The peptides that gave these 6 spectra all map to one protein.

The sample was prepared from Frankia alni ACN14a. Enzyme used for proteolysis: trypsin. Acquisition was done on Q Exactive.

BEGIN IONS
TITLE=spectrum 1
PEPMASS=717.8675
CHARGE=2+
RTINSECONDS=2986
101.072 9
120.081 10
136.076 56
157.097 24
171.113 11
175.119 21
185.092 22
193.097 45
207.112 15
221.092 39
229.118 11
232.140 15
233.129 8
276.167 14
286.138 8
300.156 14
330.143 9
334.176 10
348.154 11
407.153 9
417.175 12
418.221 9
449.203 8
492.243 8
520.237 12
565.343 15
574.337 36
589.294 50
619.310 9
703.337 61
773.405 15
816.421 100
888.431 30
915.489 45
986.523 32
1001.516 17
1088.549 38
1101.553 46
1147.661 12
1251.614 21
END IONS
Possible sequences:
1) GYLDAVINPSETR	very strong, 99%
Fragment annotation:
Imm-Y	136.076
internal AV	171.113
y1	175.119
a2	193.097
b2	221.092
internal LD	229.118
y2	276.167
internal DAV	286.138
internal LDA	300.156
b3	334.176
b4	449.203
y4	492.243
b5	520.237
y5	589.294
b6	619.310
y6	703.337
y7	816.421
y8	915.489
y9	986.523
y10	1101.553
Another precursor seems to contribute: SPYSIDQNLWGR [z=2] - b2 185.092, y2 232.140, b3 348.154, y3 418.221, y6 773.405, y7 888.431, y8 1001.516, y9 1088.549, y10 1251.614

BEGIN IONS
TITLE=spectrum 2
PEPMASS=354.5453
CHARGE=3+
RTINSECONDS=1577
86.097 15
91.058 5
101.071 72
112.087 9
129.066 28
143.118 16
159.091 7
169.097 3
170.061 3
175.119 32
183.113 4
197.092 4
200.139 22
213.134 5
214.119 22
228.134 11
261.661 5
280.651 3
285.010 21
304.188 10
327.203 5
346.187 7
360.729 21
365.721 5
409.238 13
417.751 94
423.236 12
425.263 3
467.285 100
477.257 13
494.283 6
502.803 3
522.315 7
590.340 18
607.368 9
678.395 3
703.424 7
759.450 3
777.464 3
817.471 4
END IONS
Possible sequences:
1) GAVNIIYRR	very strong, 99%
Fragment annotation:
Imm-L/I	86.097
a2	101.071
Imm-R-NH3	112.087
b2	129.066
y1	175.119
a3	200.139
internal VN	214.119
b3	228.134
y4²⁺	304.188
internal VNI	327.203
y5²⁺	360.729
y6-NH3²⁺	409.238
y6²⁺	417.751
y7²⁺	467.285
y3-NH3	477.257
y3	494.283
y8²⁺	502.803
y4-NH3	590.340
y4	607.368
y5-NH3	703.424
y6-NH3	817.471

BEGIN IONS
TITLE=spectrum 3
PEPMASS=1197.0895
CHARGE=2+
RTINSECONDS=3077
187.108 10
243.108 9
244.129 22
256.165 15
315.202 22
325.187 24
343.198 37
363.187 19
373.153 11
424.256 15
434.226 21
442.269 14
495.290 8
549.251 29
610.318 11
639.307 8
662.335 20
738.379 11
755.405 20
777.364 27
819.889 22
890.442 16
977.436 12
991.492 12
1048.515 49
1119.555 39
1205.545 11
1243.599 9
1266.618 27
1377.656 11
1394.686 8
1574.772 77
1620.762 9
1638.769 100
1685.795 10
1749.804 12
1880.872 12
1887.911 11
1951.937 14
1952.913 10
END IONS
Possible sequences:
1) SVGVVANQPM(ox)QFAGTLDIDASEK	very strong, 99%
Fragment annotation:
b2	187.108
internal NQ	243.108
b3	244.129
internal VGV	256.165
a4	315.202
b4-H2O	325.187
b4	343.198
y3	363.187
internal QPM(ox)	373.153
b5-H2O	424.256
y4	434.226
b5	442.269
b6-H2O	495.290
y5	549.251
b7-NH3	610.318
y6	662.335
b8-NH3	738.379
b8	755.405
y7	777.364
y15²⁺	819.889
y8	890.442
y9	991.492
y10	1048.515
y11	1119.555
y12	1266.618
y13-NH3	1377.656
y13	1394.686
y15-CH4SO	1574.772
y15-H2O	1620.762
y15	1638.769
y16-NH3	1749.804
y17	1880.872
y18-CH4SO	1887.911

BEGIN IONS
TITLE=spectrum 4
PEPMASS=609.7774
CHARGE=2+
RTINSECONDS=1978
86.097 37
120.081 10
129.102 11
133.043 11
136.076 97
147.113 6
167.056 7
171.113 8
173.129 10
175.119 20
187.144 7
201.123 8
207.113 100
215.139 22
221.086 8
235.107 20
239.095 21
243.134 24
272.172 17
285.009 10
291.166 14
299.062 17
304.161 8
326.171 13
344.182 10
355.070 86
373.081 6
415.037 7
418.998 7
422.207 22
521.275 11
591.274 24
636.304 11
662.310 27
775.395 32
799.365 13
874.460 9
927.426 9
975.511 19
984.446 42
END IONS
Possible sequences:
1) AYGGAYDVMGSK	very strong, 99%
Fragment annotation:
y1-H2O	129.102
Imm-Y	136.076
y1	147.113
a2	207.113
b2	235.107
y3	291.166
y4	422.207
y5	521.275
y6	636.304
y7	799.365
y9	927.426
y10	984.446

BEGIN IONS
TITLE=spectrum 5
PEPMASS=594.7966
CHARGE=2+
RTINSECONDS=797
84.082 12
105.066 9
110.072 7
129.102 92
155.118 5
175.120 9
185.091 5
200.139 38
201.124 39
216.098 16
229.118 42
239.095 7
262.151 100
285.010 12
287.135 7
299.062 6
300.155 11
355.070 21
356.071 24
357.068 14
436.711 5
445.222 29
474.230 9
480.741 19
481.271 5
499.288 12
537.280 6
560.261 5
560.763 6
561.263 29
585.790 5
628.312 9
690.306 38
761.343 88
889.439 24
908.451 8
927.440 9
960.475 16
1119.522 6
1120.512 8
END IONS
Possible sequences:
1) DLAKAESPDSR	very strong, 99%
Fragment annotation:
Imm-K-NH3	84.082
y1	175.120
internal SP	185.091
internal AK	200.139
a2	201.124
b2	229.118
y2	262.151
b3	300.155
y8-NH3²⁺	436.711
y8²⁺	445.222
y4	474.230
y9²⁺	480.741
b5	499.288
y10²⁺	537.280
y5	561.263
parent-H2O²⁺	585.790
y6	690.306
y7	761.343
y8	889.439
b9	927.440
y9	960.475

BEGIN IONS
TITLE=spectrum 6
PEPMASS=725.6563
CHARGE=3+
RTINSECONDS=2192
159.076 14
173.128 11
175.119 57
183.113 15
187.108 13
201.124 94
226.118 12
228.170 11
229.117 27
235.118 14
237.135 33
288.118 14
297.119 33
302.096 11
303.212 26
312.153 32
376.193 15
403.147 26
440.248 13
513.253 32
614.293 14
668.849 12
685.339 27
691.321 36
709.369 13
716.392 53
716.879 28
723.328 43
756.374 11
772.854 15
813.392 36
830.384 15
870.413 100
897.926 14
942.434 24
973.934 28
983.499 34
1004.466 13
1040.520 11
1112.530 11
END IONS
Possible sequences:
1) EVTGEDVGM(ox)EELGGAATHNSR	very strong, 99%
Fragment annotation:
internal TG	159.076
y1	175.119
a2	201.124
b2	229.117
internal TGE	288.118
internal GED	302.096
b3-H2O	312.153
y3	376.193
internal TGED	403.147
y4	513.253
y5	614.293
y6	685.339
y14-CH4SO²⁺	691.321
y14²⁺	723.328
y7	756.374
y15²⁺	772.854
y8	813.392
y16²⁺	830.384
y9	870.413
y19²⁺	973.934
y10	983.499
y11	1112.530

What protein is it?
Propionyl-CoA carboxylase beta chain (PCCase) (Propanoyl-CoA:carbon dioxide ligase) (pcc, Q0RRE6).

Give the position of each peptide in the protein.
EVTGEDVGMEELGGAATHNSR (168-188), SVGVVANQPMQFAGTLDIDASEK (287-309), AYGGAYDVMGSK (370-381), GAVNIIYRR (403-411), DLAKAESPDSR (412-422), GYLDAVINPSETR (444-456).

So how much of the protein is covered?
Coverage by residue: 89 of 483 (18%).